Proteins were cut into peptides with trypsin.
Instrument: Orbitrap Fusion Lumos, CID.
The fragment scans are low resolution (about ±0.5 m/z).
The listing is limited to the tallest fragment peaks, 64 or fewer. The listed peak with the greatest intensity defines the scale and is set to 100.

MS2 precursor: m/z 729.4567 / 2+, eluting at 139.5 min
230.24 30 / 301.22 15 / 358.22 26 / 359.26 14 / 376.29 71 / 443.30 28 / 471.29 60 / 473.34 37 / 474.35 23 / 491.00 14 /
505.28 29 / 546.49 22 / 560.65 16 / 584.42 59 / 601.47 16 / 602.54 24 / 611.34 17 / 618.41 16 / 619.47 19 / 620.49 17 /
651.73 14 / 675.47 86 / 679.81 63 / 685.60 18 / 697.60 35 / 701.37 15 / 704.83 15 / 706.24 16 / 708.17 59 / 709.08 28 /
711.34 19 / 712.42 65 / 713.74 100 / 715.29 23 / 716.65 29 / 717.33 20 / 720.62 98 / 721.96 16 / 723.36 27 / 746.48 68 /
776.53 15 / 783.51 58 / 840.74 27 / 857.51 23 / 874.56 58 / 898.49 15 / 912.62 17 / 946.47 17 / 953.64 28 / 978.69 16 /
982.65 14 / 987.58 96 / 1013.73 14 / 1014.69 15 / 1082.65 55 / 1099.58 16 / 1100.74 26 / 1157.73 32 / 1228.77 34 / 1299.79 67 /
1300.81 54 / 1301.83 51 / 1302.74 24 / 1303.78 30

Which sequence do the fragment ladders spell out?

Precursor m/z 729.4567, charge 2+, neutral mass 1456.899 Da.

y ladder from the C-terminus, baseline water + proton = 19.018:
y1 376.29: +357.27 = K(+229.16)
y2 505.28: +128.99 = E
y3 618.41: +113.13 = L/I
y4 675.47: +57.06 = G
y5 746.48: +71.01 = A
y6 874.56: +128.08 = Q
y7 987.58: +113.02 = L/I
y8 1100.74: +113.16 = L/I
y9 1157.73: +56.99 = G
The gap from the last y ion to the whole peptide (MH+) is 300.18, which corresponds to A with the terminal +229.16

b ions, from the N-terminus, starting at a proton (1.007):
b1 301.22: +300.21 = A with the terminal +229.16
b2 358.22: +57.00 = G
b3 471.29: +113.07 = L/I
b4 584.42: +113.13 = L/I
b5 712.42: +128.00 = Q
b6 783.51: +71.09 = A
b8 953.64: +170.13 = a gap (could be A + V, or G + L/I, in either order)
b9 1082.65: +129.01 = E
MH+ less water exceeds the last b ion by 357.25, corresponding to K(+229.16)

The match is the peptide (tmt)-AGILQAGIEK(tmt). Its calculated mass is 1456.902 Da. The masses do not tell L from I, so that choice is not read from the ladders.

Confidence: 0.99
Annotated peaks:
301.22: b1
358.22: b2
376.29: y1
443.30: a3
471.29: b3
505.28: y2
584.42: b4
601.47: y3-NH3
618.41: y3
675.47: y4
712.42: b5
720.62: precursor-H2O++
746.48: y5
783.51: b6
857.51: y6-NH3
874.56: y6
953.64: b8
987.58: y7
1082.65: b9
1100.74: y8
1157.73: y9